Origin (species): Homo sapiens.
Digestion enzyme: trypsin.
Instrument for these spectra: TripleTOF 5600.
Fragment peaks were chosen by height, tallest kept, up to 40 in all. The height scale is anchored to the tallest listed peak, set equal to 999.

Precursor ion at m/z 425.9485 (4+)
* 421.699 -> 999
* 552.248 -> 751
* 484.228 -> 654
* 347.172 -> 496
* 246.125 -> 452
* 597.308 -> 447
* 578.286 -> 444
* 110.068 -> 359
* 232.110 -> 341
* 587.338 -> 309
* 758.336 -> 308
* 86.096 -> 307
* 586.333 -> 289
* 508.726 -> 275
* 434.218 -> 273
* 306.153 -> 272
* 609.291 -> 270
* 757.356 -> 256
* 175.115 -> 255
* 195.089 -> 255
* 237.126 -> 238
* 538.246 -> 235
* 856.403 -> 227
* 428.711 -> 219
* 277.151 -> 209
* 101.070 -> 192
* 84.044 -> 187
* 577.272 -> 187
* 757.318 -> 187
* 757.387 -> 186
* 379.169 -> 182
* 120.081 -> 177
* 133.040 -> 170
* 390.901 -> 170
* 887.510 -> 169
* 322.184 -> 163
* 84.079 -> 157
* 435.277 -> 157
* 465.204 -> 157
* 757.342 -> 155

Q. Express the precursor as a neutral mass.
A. 1699.765 Da, i.e. (m/z − 1.00728) × 4.

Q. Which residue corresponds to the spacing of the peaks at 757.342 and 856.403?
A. That is a gap of 99.061, so it matches valine (V) (residue mass 99.068).

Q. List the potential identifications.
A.
1. KGHQFSC[+57.0215]VC[+57.0215]LHGDR: 99%

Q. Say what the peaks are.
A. {"imm. Q-NH3": 84.04, "imm. L/I": 86.10, "imm. Q": 101.07, "imm. F": 120.08, "internal-GH": 195.09, "b3-NH3": 306.15, "y3": 347.17, "y6 2+": 379.17, "precursor-NH3 4+": 421.70, "y7 2+": 428.71, "b4-NH3": 434.22, "y4": 484.23, "y8 2+": 508.73, "y9 2+": 552.25, "y5": 597.31, "b10 2+": 609.29, "y6": 757.34, "y12 2+": 758.34, "y7": 856.40}

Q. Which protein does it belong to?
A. ATP-dependent RNA helicase DDX1 (DDX1, Q92499), residues 536 to 549.

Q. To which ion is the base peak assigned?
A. m/z 421.699 is labelled precursor-NH3 4+, which refers to the whole peptide after loss of ammonia.